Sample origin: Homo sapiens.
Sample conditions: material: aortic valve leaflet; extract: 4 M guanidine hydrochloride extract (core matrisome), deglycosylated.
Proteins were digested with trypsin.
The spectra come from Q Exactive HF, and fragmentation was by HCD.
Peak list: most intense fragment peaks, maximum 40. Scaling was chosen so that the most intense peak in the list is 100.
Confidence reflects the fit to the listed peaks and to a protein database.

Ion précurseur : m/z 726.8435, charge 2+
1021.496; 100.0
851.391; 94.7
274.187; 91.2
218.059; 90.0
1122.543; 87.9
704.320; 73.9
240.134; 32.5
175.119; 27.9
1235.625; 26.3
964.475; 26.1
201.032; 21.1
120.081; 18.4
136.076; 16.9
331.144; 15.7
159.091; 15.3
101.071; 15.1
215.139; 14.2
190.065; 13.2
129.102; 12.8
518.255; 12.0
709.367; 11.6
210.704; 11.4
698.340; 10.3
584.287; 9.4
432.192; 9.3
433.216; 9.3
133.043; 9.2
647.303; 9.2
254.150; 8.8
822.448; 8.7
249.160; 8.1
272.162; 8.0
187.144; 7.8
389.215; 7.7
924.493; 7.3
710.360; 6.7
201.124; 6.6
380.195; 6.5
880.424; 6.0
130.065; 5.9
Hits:
1. GC[+57.0215]LTGLFGEEDVR (almost certain)
Modifications: carbamidomethylation on C2
Theoretical neutral mass: 1451.6715 Da
Mass error: +0.7 ppm
Intensity explained: 78%
Backbone bonds with an ion: 11 of 12
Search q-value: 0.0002
Protein: Interleukin-17D (IL17D, Q8TAD2)
Residues: 118-130
Precursor neutral mass: 1451.672 Da
Marked peaks:
1021.496; 100.0 = y(9)
851.391; 94.7 = y(7)
274.187; 91.2 = y(2)
218.059; 90.0 = b(2)
1122.543; 87.9 = y(10)
704.320; 73.9 = y(6)
240.134; 32.5 = none
175.119; 27.9 = y(1)
1235.625; 26.3 = y(11)
964.475; 26.1 = y(8)
201.032; 21.1 = none
120.081; 18.4 = F immonium
136.076; 16.9 = none
331.144; 15.7 = b(3)
159.091; 15.3 = none
101.071; 15.1 = none
215.139; 14.2 = int(LT)
190.065; 13.2 = a(2)
129.102; 12.8 = none
518.255; 12.0 = y(4)
709.367; 11.6 = none
210.704; 11.4 = none
698.340; 10.3 = none
584.287; 9.4 = b(6)-H2O
432.192; 9.3 = b(4)
433.216; 9.3 = none
133.043; 9.2 = C(cam) immonium
647.303; 9.2 = y(5)
254.150; 8.8 = int(LTG-H2O)
822.448; 8.7 = none
249.160; 8.1 = none
272.162; 8.0 = int(LTG)
187.144; 7.8 = int(LT-CO)
389.215; 7.7 = y(3)
924.493; 7.3 = none
710.360; 6.7 = none
201.124; 6.6 = none
380.195; 6.5 = none
880.424; 6.0 = none
130.065; 5.9 = none